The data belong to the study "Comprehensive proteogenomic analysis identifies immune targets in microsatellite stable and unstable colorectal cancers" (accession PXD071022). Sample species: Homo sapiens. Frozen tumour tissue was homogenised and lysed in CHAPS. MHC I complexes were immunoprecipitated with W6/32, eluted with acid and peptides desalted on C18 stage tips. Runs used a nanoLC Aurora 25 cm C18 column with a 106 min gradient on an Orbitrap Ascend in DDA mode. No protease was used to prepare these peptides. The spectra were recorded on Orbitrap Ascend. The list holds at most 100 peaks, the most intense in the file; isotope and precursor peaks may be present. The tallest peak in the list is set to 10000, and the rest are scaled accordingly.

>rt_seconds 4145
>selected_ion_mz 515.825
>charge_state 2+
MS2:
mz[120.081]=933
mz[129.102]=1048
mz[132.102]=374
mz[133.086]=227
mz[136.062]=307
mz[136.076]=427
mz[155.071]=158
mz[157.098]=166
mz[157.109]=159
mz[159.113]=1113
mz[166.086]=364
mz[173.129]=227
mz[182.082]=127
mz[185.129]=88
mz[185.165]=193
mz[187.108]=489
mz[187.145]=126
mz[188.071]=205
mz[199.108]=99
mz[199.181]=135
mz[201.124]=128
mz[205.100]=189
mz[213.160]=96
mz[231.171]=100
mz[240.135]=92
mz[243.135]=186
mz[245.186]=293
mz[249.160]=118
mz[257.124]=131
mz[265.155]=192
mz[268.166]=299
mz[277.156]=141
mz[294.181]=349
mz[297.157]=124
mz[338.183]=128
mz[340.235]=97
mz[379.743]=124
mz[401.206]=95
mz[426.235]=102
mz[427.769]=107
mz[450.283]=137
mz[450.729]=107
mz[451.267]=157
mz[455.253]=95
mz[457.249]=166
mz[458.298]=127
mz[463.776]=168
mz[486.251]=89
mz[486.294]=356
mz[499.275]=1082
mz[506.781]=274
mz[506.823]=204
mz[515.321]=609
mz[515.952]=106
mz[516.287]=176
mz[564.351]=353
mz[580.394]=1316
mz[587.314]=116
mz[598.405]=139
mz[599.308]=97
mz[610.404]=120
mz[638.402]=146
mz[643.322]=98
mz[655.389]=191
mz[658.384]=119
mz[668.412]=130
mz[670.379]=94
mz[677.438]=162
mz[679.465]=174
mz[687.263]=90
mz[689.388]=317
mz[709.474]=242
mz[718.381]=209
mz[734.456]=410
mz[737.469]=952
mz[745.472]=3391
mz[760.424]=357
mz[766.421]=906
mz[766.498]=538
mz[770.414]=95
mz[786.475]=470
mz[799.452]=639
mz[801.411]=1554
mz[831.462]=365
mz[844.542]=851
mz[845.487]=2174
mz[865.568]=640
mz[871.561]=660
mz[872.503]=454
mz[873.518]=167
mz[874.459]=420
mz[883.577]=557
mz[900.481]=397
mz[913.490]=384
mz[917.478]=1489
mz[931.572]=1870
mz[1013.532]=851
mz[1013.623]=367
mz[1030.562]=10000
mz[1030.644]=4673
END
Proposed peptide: VSVPRVVKF - 0.99
Mods: none
Elemental formula: C49H83N13O11
Theoretical neutral mass: 1029.6335 Da
Explained intensity: 34%
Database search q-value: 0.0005
Source protein: Obscurin (OBSCN, Q5VST9)
Residues: 1893-1901
Species: Homo sapiens
Residues whose order the peaks leave open: P4-V6
Fragment matches: imm F at 120.081, a2+ at 159.113, y1+ at 166.086, b2+ at 187.108, b3-H2O+ at 268.166, y2-NH3+ at 277.156, y2+ at 294.181, precursor-H2O++ at 506.823, int PRVVK at 580.394, a6+ at 610.404, b6+ at 638.402, a7+ at 709.474, b7+ at 737.469, y6+ at 745.472, y7+ at 844.542, b8+ at 865.568, y8+ at 931.572, precursor+ at 1030.644